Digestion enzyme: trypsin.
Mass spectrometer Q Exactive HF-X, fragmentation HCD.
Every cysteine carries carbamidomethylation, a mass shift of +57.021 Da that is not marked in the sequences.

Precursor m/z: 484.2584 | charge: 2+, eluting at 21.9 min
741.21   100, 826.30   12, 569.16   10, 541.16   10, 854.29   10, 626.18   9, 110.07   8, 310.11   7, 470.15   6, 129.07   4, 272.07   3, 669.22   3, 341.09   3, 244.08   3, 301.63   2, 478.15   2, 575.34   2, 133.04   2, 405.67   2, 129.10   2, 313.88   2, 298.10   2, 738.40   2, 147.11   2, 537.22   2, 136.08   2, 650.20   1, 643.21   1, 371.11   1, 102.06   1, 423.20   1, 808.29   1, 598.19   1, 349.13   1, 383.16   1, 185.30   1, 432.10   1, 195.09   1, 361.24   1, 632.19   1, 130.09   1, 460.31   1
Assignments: y1 +K at 147.11, y3 +TL at 361.24, y4 +V at 460.31, y5 +N[+0.9840] at 575.34, y6 +Y at 738.40, b2 +AG at 129.07, y1-H2O at 129.10, y1-NH3 at 130.09, immonium Y at 136.08
Assignment: AGTYN[+0.9840]VTLK - 90%
PTMs: deamidation on N5
Molecular formula: C43H70N10O15
Theoretical neutral mass: 966.5022 Da
Explained intensity: 7%
Backbone bonds with an ion: 6 of 8
Precursor neutral mass: 966.502 Da